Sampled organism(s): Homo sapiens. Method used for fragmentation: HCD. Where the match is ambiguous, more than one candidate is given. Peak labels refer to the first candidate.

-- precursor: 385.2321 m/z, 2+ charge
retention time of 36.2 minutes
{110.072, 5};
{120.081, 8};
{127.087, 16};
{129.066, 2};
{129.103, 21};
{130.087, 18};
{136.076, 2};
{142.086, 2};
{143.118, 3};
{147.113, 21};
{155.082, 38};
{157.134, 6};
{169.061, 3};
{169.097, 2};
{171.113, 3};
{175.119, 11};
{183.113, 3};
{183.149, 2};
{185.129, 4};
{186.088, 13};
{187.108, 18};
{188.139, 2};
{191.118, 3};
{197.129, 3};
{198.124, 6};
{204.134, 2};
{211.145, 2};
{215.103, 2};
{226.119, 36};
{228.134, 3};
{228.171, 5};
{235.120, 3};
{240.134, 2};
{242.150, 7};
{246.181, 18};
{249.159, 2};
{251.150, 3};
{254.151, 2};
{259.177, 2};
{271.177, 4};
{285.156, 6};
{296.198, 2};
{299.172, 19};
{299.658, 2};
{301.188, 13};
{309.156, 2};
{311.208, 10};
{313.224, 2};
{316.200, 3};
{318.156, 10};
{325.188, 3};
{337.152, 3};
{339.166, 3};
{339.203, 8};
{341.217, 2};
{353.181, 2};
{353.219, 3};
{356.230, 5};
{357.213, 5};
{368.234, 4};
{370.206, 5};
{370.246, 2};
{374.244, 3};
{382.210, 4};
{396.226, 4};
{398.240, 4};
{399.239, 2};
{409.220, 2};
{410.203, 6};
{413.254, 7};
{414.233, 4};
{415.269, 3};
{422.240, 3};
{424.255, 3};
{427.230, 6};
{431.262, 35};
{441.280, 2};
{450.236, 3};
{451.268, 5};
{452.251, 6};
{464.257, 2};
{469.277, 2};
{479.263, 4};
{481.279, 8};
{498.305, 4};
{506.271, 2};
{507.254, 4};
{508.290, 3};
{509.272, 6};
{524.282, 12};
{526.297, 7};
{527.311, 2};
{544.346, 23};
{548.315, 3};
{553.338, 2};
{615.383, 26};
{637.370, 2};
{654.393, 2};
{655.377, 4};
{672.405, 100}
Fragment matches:
m/z 127.087: a2
m/z 129.066: GA internal
m/z 129.103: y1-H2O
m/z 130.087: y1-NH3
m/z 143.118: LG-CO internal
m/z 147.113: y1
m/z 155.082: b2
m/z 157.134: AL-CO internal
m/z 171.113: LG internal
m/z 185.129: AL internal
m/z 186.088: GQ internal
m/z 198.124: a3
m/z 226.119: b3
m/z 228.134: QV internal
m/z 228.171: y2-H2O
m/z 242.150: GAL internal
m/z 246.181: y2
m/z 285.156: GQV internal
m/z 299.172: LGQ internal
m/z 311.208: a4
m/z 339.203: b4
m/z 356.230: y3-H2O
m/z 357.213: y3-NH3
m/z 370.206: ALGQ internal
m/z 374.244: y3
m/z 396.226: b5
m/z 398.240: LGQV internal
m/z 413.254: y4-H2O
m/z 414.233: y4-NH3
m/z 431.262: y4
m/z 506.271: b6-H2O
m/z 507.254: b6-NH3
m/z 524.282: b6
m/z 544.346: y5
m/z 615.383: y6
m/z 655.377: y7-NH3
m/z 672.405: y7
Shortlist:
- PGALGQVK, almost certain
Modified residues: none; Chemical formula: C34H60N10O10; Mass error: +0.3 ppm; Bonds covered: 7 of 7; From protein: Microprocessor complex subunit DGCR8 (DGCR8, Q8WYQ5); Location: 417-424; Taxon: Homo sapiens; Measured neutral mass: 768.450 Da